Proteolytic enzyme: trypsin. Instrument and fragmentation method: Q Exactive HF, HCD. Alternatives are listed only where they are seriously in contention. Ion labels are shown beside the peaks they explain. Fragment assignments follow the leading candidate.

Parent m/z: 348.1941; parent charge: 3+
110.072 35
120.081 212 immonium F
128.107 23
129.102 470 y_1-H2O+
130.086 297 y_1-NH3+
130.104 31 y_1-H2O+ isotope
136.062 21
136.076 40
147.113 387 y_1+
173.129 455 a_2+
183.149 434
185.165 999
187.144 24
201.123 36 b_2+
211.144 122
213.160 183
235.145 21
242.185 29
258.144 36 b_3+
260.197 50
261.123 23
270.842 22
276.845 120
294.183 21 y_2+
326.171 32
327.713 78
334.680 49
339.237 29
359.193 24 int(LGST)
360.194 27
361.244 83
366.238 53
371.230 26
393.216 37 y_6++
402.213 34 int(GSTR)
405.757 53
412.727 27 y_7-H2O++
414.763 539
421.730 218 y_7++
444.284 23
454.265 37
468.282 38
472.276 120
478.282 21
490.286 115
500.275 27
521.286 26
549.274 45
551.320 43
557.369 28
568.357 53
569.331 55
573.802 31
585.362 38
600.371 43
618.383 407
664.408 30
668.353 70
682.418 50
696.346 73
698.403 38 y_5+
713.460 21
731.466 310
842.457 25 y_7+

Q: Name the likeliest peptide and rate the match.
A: SLGSTRFFK
ID confidence: high, 99%
Apparently also in the isolation window: LVPLKETIK, charge 3, m/z 347.56; its peaks: b_2+ = 213.160; y_2+ = 260.197; y_3+ = 361.244; y_4+ = 490.286; y_5+ = 618.383; y_6+ = 731.466